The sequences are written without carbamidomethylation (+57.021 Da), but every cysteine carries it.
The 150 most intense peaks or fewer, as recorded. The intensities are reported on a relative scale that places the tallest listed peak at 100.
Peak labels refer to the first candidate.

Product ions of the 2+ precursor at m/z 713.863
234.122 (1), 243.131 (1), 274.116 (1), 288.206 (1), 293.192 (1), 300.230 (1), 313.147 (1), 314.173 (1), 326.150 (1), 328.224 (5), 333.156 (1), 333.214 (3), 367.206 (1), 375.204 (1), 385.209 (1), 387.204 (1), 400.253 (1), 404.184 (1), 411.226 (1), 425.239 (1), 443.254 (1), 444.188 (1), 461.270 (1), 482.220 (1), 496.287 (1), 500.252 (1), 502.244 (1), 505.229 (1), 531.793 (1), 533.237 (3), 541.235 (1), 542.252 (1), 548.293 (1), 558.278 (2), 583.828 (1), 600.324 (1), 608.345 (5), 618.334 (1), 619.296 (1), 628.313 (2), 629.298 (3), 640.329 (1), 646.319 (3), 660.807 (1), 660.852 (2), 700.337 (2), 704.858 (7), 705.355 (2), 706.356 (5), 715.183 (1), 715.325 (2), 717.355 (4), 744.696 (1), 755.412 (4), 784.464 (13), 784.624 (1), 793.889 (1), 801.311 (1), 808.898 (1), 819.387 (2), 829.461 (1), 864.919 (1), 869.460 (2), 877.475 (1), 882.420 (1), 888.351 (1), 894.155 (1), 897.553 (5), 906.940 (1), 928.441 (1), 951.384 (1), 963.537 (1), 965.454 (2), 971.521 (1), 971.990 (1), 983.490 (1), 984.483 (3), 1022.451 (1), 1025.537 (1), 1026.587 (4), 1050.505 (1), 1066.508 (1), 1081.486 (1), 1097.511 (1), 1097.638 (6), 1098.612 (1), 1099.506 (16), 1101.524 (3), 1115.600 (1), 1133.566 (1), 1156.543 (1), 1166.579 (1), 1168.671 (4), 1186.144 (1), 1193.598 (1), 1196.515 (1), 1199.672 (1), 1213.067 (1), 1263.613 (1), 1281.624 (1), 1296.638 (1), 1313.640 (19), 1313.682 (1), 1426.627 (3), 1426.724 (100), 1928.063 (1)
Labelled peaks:
mz,ion
333.21,y3 +VSK
461.27,y4 +Q
608.35,y5 +F
755.41,y6 +F
869.46,y7 +N
984.48,y8 +D
1099.51,y9 +D
1313.64,y10 +K(+86.04)
328.22,b2 +LK(+86.04)
443.25,b3 +D
558.28,b4 +D
819.39,b6 +NF
1193.60,b9 +FQV
1081.49,y9-H2O
425.24,b3-H2O
300.23,a2
704.86,p-H2O^2
1426.72,p
375.20,int FQV
705.36,p-H2O^2+i
Call: LK(+86.04)DDNFFQVSK
Assignment confidence: high
PTMs: hydroxyisobutyrylation on K2 | Elemental formula: C65H99N15O21 | Bonds covered: 9 of 10 | Residues the ladder does not order: S10-K11

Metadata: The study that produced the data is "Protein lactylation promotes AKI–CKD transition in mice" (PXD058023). organism=Mus musculus. Experimental condition: material: kidney. Proteolytic enzyme: trypsin. The instrument in this experiment was timsTOF Pro. The peak lists were processed by MaxQuant, which moves fragments of known charge to their 1+ m/z.